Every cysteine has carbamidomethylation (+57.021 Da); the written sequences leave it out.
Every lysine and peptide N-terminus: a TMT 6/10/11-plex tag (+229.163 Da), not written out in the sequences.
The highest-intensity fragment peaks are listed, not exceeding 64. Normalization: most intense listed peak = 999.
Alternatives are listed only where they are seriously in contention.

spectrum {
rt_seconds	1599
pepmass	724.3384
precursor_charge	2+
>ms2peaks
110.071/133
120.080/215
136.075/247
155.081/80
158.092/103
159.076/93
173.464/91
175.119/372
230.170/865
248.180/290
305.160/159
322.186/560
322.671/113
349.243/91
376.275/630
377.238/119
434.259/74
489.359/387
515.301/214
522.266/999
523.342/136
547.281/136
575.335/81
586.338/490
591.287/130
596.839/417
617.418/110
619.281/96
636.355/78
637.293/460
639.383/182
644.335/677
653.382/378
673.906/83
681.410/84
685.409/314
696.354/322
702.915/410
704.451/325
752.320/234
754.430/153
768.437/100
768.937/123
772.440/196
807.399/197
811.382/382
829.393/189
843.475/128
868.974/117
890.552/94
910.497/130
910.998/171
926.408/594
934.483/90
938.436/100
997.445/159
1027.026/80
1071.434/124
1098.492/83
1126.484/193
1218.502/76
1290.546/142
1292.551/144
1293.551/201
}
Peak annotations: y1 +R (175.119); y2 +F (322.186); y4 +AE (522.266); y5 +N[Deamidated] (637.293); y6 +D (752.320); y9 +GFD (1071.434); b1 +F (377.238); b2 +G (434.259); b4 +FD (696.354); b5 +D (811.382); b6 +N[Deamidated] (926.408); b7 +A (997.445); b8 +E (1126.484); y1-NH3 (158.092); y2-NH3 (305.160); y5-H2O (619.281); a1 (349.243); a8 (1098.492); imm F (120.080); intact tag (230.170)
Sequences that fit:
  FGFDDN[Deamidated]AEFR (0.99)
PTMs: deamidation on N6 | Monoisotopic mass: 1446.6618 Da | Matched intensity: 42% | Bond coverage: 8 of 9 | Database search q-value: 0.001 | Residues the ladder does not order: F3-D4

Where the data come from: Species: Thermochaetoides thermophila. Sample conditions: strain: CGMCC 3.17990; material: mycelium; medium: CCM medium; time: 3 days growth; temperature: 30, 50 and 55 °C mixed in one TMT set; fraction: 2. The digesting enzyme was trypsin. Acquisition details: instrument Q Exactive Plus, fragmentation HCD.